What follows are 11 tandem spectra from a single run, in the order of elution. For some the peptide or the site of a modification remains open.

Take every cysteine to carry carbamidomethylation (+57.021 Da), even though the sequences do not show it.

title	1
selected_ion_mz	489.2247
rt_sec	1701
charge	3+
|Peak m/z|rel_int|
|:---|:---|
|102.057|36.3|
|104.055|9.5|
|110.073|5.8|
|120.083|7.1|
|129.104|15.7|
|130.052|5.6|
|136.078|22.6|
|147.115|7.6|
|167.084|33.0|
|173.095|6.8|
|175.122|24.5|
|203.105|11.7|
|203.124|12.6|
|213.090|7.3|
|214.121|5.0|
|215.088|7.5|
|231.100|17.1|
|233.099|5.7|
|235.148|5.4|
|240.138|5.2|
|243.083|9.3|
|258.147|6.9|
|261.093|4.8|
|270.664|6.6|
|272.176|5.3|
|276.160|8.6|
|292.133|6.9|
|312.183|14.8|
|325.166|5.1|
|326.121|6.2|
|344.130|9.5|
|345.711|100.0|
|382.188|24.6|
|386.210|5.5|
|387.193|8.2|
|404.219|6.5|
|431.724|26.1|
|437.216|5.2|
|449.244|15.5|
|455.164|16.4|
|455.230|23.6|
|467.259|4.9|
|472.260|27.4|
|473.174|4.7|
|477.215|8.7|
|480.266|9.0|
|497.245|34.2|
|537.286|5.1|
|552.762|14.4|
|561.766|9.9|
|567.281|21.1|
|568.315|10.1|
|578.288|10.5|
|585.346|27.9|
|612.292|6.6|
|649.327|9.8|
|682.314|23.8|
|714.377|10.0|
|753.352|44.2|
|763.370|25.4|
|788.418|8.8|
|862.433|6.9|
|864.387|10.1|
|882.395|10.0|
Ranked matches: {"[Gln->pyro-Glu]-QMTEMVNAEHHR": "99%"}
Calculated monoisotopic mass: 1464.6238 Da
Intensity explained: 37%
Source protein: DAK2 domain-containing protein (RAK27_17205, A0AAW9K3M9)
Order not shown by the fragments: Q1-M2
Peak assignments:
imm. E 102.06
imm. M 104.06
imm. H 110.07
y1+ 175.12
a2+ 215.09
b2+ 243.08
y2+ 312.18
y5++ 325.17
b3-H2O+ 326.12
b3+ 344.13
y6++ 382.19
y7++ 431.72
y3+ 449.24
b4-H2O+ 455.16
b4+ 473.17
y8++ 497.25
y9-H2O++ 552.76
y9++ 561.77
y4+ 578.29
y10++ 612.29
y5+ 649.33
y6+ 763.37
y7+ 862.43

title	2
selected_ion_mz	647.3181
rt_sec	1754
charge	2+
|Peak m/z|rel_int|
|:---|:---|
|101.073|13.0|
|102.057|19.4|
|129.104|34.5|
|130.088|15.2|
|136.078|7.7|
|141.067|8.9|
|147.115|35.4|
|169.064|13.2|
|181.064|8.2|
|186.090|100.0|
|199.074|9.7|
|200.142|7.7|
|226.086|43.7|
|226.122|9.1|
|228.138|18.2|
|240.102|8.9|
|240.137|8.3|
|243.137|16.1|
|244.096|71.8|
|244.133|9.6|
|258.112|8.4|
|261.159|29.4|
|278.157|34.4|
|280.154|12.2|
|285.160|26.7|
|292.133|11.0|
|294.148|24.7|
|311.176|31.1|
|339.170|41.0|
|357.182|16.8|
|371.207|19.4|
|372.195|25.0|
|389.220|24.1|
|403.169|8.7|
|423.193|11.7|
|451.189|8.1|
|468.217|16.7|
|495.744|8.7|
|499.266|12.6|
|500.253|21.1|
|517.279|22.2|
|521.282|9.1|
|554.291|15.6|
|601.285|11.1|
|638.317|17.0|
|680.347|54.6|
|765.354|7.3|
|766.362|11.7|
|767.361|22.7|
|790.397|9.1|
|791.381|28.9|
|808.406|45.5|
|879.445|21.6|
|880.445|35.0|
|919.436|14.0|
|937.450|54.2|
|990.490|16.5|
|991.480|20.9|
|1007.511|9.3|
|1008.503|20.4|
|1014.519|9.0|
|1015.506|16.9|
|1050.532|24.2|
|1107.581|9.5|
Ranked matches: {"ENLEQYQQNK": "99%"}
Calculated monoisotopic mass: 1292.5997 Da
Intensity explained: 58%
Source protein: Chromosome partition protein Smc (smc, A0A7Z8CXQ5)
Order not shown by the fragments: E1-N2
Peak assignments:
imm. Q 101.07
a1+ 102.06
y1-H2O+ 129.10
y1-NH3+ 130.09
imm. Y 136.08
y1+ 147.12
internal NL-CO 200.14
b2-H2O+ 226.09
internal NL 228.14
internal EQ-H2O 240.10
internal LE 243.14
b2+ 244.10
y2-NH3+ 244.13
internal EQ 258.11
y2+ 261.16
internal QY 292.13
b3-H2O+ 339.17
b3+ 357.18
y3-H2O+ 371.21
y3-NH3+ 372.20
y3+ 389.22
b4-H2O+ 468.22
y4-H2O+ 499.27
y4-NH3+ 500.25
y4+ 517.28
parent-H2O++ 638.32
y5+ 680.35
y6-NH3+ 791.38
y6+ 808.41
y7-H2O+ 919.44
y7+ 937.45
y8+ 1050.53

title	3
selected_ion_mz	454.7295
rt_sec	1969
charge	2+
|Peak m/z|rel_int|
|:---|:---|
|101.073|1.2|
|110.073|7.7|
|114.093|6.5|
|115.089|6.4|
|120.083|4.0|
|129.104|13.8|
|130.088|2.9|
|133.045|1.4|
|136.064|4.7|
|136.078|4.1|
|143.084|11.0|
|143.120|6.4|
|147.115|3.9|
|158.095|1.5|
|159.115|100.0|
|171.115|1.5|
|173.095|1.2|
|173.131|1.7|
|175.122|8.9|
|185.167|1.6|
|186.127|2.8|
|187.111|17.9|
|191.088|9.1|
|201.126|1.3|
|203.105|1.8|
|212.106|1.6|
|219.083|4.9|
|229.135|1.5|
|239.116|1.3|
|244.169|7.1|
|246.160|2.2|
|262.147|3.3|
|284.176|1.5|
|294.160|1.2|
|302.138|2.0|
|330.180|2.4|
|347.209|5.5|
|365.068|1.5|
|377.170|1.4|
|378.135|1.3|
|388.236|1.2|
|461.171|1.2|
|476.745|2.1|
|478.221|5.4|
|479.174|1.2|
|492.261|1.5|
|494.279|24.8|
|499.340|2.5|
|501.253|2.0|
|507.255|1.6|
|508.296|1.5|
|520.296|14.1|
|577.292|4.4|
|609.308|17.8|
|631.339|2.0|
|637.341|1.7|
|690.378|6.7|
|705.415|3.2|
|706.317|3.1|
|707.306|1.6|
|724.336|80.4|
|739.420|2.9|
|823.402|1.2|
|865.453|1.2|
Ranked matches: {"SMLVTDDK": "90%"}
Calculated monoisotopic mass: 907.4321 Da
Intensity explained: 12%
Source protein: Large ribosomal subunit protein uL23 (rplW, A0A2R7ZU71)
Order not shown by the fragments: S1-M2
Peak assignments:
y1-H2O+ 129.10
y1-NH3+ 130.09
y1+ 147.12
a2+ 191.09
b2+ 219.08
y2+ 262.15
y3+ 377.17
y4+ 478.22
y5+ 577.29
y6+ 690.38

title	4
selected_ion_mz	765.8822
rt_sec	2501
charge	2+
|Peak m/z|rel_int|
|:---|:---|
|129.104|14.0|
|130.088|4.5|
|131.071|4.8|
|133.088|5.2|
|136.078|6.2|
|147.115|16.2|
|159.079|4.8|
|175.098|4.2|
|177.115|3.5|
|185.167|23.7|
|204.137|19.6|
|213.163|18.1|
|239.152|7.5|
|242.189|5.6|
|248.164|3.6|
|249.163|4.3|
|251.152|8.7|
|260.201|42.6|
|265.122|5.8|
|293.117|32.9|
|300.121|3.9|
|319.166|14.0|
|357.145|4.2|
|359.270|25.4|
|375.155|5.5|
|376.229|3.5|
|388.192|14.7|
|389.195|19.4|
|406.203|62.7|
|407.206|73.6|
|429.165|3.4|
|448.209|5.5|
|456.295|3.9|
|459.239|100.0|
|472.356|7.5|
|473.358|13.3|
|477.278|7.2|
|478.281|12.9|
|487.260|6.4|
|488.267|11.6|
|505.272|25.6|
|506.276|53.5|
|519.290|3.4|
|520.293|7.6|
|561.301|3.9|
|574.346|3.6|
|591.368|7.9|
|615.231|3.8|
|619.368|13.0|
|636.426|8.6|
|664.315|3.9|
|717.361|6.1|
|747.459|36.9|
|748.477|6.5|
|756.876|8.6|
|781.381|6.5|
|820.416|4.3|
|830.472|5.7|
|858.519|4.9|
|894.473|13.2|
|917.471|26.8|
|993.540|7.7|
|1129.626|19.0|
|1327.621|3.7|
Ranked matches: {"TGTDYVIEM[Oxidation]SGITK": "90%"}
Calculated monoisotopic mass: 1529.7283 Da
Intensity explained: 12%
Source protein: Heme ABC transporter ATP-binding protein (CKN69_12510, A0A2R8A253)
Order not shown by the fragments: T1-G2, T3-D4, E8-I12
Peak assignments:
y1-H2O+ 129.10
y1-NH3+ 130.09
imm. Y 136.08
y1+ 147.12
b2+ 159.08
y2+ 248.16
b4-H2O+ 357.15
b4+ 375.16
y9-H2O++ 488.27
parent-H2O++ 756.88
y7+ 781.38
y8-CH4SO+ 830.47
y8+ 894.47
y9+ 993.54

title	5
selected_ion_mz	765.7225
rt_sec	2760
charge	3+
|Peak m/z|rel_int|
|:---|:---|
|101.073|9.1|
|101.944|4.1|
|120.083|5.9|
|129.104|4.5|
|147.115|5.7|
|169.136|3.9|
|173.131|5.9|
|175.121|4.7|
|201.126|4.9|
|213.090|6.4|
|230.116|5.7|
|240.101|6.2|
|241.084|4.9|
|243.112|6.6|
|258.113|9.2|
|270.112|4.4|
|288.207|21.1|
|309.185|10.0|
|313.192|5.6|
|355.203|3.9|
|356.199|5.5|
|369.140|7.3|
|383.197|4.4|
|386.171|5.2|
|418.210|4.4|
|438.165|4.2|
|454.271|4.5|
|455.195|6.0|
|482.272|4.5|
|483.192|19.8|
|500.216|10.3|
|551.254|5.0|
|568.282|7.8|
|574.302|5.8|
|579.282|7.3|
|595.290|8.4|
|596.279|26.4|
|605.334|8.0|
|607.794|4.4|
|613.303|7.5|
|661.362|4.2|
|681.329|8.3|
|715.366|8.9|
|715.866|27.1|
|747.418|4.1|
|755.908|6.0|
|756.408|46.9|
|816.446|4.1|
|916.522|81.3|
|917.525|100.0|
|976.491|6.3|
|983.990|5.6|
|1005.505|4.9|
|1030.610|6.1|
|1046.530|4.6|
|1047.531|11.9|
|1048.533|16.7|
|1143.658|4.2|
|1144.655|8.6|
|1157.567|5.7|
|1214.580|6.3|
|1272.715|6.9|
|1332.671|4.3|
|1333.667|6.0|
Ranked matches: {"VTQDDLYESMKETAGPAALQK": "60%"}
Peak assignments:
y1+ 147.12
a2+ 173.13
b2+ 201.13
y18++ 983.99

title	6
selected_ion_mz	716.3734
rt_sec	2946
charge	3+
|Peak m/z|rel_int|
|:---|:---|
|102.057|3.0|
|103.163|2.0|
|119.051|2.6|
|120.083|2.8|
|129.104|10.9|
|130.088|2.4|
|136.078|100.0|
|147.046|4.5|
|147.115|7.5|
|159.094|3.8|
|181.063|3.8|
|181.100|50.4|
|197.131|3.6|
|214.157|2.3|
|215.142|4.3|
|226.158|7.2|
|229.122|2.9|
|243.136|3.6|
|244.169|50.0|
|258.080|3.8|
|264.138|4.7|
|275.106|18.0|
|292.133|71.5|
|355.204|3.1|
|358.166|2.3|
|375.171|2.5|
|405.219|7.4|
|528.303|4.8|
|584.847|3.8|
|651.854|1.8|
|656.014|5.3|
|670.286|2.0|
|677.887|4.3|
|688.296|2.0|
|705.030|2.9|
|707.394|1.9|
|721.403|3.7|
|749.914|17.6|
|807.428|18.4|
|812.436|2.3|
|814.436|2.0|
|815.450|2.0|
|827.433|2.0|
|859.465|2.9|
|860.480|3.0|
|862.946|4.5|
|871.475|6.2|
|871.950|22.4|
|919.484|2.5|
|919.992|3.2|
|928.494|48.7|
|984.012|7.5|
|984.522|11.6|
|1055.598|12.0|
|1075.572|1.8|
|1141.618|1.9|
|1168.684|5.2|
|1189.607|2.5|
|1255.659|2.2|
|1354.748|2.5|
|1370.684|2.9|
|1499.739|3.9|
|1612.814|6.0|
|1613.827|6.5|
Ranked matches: {"YQLEDGSWIAIRPSGTEPK": "99%"}
Calculated monoisotopic mass: 2146.0695 Da
Intensity explained: 78%
Order not shown by the fragments: Y1-Q2, A10-I11, R12-E17
Peak assignments:
imm. E 102.06
y1-H2O+ 129.10
y1-NH3+ 130.09
imm. Y 136.08
y1+ 147.12
imm. W 159.09
internal LE-CO 215.14
y2-H2O+ 226.16
y4-NH3++ 229.12
internal LE 243.14
y2+ 244.17
a2+ 264.14
b2-NH3+ 275.11
b2+ 292.13
y3-H2O+ 355.20
internal LED 358.17
b3+ 405.22
y10++ 528.30
y11++ 584.85
y12++ 677.89
b6-H2O+ 688.30
y13++ 721.40
y14++ 749.91
y15++ 807.43
y16-H2O++ 862.95
y8+ 871.48
y16++ 871.95
y17-H2O++ 919.48
y17-H2O++ M+1 919.99
y17++ 928.49
y18-NH3++ 984.01
y18-NH3++ M+1 984.52
y10+ 1055.60
y11+ 1168.68

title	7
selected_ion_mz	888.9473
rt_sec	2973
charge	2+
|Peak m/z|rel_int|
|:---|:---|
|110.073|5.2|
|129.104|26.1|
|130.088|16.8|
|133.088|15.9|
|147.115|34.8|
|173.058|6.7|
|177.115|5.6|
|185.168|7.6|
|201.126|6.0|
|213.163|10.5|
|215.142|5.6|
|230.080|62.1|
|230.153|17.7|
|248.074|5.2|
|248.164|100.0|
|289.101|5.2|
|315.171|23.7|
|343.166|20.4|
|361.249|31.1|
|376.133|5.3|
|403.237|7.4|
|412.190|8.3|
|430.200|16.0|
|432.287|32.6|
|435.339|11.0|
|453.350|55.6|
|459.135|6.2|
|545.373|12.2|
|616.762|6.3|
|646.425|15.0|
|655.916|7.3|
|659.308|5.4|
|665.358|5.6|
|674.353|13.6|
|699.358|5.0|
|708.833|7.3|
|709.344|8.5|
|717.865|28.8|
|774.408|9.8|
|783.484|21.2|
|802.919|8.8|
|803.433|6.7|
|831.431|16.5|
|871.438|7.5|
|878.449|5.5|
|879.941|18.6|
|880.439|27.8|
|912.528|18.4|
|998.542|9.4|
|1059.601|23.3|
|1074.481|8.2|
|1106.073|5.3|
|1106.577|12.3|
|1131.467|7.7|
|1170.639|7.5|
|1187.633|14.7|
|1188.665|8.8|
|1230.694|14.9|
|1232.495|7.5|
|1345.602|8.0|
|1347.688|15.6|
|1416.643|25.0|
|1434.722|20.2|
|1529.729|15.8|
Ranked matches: {"DGGLSCQFEHTLAITK": "50%", "DGGISCQFEHTLAITK": "50%"}
Peak assignments (top candidate):
imm. H 110.07
y1-H2O+ 129.10
y1-NH3+ 130.09
y1+ 147.12
b2+ 173.06
internal LS 201.13
internal TL 215.14
b3+ 230.08
y2-H2O+ 230.15
internal SC 248.07
y2+ 248.16
internal CQ 289.10
a4+ 315.17
b4+ 343.17
y3+ 361.25
internal SCQ 376.13
b5-H2O+ 412.19
b5+ 430.20
y4+ 432.29
y5+ 545.37
b11++ 616.76
y6+ 646.43
y11++ 674.35
y12++ 717.87
y13++ 774.41
y7+ 783.48
y14++ 802.92
y15++ 831.43
parent-H2O++ 879.94
parent-NH3++ 880.44
y8+ 912.53
y9+ 1059.60
b10+ 1131.47
y10-NH3+ 1170.64
b12+ 1345.60
y11+ 1347.69
b13+ 1416.64
y12+ 1434.72
b14+ 1529.73

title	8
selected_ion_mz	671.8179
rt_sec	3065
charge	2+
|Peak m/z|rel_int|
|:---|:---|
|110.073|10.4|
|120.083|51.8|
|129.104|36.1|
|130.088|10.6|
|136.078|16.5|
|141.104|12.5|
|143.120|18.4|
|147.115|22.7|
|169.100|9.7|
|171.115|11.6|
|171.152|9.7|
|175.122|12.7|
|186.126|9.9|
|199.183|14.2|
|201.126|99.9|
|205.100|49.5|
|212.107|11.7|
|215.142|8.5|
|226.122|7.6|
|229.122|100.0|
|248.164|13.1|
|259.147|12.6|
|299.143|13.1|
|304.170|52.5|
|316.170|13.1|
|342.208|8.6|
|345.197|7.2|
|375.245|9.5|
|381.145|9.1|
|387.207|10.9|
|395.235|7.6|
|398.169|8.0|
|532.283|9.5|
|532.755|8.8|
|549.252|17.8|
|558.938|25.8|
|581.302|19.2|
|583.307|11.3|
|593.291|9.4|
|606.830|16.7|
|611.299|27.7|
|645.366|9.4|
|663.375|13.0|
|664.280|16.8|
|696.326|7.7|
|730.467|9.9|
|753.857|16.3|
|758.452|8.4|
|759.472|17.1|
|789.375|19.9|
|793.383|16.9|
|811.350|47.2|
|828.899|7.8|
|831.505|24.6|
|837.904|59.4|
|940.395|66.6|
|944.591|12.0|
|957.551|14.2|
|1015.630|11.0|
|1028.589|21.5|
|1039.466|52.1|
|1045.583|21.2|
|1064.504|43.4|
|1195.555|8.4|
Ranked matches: {"FGVVEFDENMR": "99%"}
Calculated monoisotopic mass: 1341.6023 Da
Intensity explained: 28%
Source protein: Glucose-1-phosphate thymidylyltransferase (rfbA, A0A2R7ZXY9)
Order not shown by the fragments: E8-M10
Peak assignments:
imm. F 120.08
y1+ 175.12
b2+ 205.10
b3+ 304.17
b5+ 532.28
y4+ 549.25
y5+ 664.28
y6+ 811.35
y7+ 940.40
y8+ 1039.47
y10+ 1195.56

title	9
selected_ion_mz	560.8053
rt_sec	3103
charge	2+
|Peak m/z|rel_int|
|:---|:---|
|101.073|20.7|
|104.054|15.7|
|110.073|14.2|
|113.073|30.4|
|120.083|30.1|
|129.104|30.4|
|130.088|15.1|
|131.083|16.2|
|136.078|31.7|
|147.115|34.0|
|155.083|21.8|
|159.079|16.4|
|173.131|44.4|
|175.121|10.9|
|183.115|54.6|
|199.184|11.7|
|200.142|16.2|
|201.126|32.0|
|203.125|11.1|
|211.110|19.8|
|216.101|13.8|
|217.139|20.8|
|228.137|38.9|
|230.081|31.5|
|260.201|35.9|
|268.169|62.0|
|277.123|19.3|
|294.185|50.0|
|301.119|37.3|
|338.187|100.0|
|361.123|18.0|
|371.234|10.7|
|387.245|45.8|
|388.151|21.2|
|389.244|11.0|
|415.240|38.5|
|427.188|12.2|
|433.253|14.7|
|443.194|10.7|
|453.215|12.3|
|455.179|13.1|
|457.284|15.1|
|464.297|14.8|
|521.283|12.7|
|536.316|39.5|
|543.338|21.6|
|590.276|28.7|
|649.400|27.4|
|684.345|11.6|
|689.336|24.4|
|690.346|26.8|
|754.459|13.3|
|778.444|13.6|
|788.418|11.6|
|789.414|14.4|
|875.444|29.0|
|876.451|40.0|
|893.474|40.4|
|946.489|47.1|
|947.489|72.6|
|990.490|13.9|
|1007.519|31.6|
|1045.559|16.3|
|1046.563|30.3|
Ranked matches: {"LNDEIFELK": "99%"}
Calculated monoisotopic mass: 1119.5812 Da
Intensity explained: 27%
Order not shown by the fragments: none
Peak assignments:
imm. F 120.08
y1-H2O+ 129.10
y1-NH3+ 130.09
y1+ 147.12
a2+ 200.14
b2-NH3+ 211.11
b2+ 228.14
y2+ 260.20
y3-H2O+ 371.23
y3+ 389.24
b4-NH3+ 455.18
y4+ 536.32
y5+ 649.40
y6+ 778.44
y7-NH3+ 876.45
y7+ 893.47
y8-NH3+ 990.49
y8+ 1007.52
Probable co-eluting peptide: ISANDMVASVVHDYR (3+), giving y1+ 175.12, b2+ 201.13, y2+ 338.19, y3+ 453.22, y4+ 590.28, y6+ 788.42, y7+ 875.44, y8+ 946.49, y9+ 1045.56

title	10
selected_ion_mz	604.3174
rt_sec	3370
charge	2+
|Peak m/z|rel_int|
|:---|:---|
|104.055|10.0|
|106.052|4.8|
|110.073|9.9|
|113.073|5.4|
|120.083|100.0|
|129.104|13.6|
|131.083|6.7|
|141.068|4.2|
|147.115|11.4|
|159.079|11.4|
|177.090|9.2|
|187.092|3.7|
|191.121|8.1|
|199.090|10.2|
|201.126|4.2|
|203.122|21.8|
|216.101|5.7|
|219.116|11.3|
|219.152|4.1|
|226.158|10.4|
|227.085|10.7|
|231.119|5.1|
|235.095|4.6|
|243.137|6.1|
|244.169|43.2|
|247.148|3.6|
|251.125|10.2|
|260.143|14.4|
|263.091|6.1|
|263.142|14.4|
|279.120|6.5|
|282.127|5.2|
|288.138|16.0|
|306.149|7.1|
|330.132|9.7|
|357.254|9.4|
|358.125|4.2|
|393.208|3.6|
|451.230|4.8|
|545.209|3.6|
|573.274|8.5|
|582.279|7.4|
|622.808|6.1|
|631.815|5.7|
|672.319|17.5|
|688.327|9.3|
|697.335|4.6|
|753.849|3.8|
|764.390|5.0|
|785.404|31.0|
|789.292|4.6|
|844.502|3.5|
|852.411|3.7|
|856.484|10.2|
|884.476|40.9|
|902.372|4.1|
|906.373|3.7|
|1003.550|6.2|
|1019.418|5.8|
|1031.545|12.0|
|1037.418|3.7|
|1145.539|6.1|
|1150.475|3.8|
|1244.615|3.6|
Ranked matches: {"RAEWEIVFAS": "99%"}
Calculated monoisotopic mass: 1206.6033 Da
Intensity explained: 38%
Source protein: S-ribosylhomocysteine lyase (luxS, A0A4R9CN11)
Order not shown by the fragments: R1-E5
Peak assignments:
y1+ 106.05
imm. F 120.08
y2-H2O+ 159.08
y2+ 177.09
y3-H2O+ 306.15
b6++ 393.21
b5+ 672.32
b6+ 785.40
a7+ 856.48
b7+ 884.48
a8+ 1003.55
b8+ 1031.55

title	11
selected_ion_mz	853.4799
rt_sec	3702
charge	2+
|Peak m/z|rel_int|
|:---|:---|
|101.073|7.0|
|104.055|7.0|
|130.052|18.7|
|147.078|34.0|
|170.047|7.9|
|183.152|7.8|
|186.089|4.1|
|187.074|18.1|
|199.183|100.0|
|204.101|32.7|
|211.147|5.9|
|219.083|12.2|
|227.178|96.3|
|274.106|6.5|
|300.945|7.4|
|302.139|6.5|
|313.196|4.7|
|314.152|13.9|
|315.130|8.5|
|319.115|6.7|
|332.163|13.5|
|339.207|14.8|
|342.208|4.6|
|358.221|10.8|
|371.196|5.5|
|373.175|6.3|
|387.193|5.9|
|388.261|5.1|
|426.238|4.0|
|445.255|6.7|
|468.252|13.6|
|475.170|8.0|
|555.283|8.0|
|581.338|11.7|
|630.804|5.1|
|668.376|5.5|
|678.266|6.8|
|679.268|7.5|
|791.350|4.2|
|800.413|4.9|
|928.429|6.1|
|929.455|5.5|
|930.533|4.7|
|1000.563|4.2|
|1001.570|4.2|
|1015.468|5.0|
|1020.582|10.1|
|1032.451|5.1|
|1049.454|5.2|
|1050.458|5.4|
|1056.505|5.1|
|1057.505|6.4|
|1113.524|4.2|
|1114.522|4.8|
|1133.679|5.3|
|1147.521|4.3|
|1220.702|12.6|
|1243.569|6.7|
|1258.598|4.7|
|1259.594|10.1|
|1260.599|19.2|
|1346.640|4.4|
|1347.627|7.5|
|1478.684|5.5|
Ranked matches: {"VSDALSLYQDLLLQK": "90%"}
Calculated monoisotopic mass: 1704.9298 Da
Intensity explained: 11%
Order not shown by the fragments: V1-D3, Y8-L12, L13-K15
Peak assignments:
imm. Q 101.07
b3+ 302.14
b4+ 373.18
y3+ 388.26
b5-H2O+ 468.25
b6-H2O+ 555.28
b7-H2O+ 668.38
y8+ 1020.58
y9+ 1133.68
y10+ 1220.70

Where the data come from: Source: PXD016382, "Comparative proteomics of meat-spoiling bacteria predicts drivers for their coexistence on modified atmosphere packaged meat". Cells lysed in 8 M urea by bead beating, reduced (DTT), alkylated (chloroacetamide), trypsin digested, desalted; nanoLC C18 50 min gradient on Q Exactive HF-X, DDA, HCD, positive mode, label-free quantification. Sample conditions: material: bacterial cells; medium: meat simulation medium; time: exponential growth phase. Cleaved with trypsin. MS instrument: Q Exactive HF-X | fragmentation: HCD.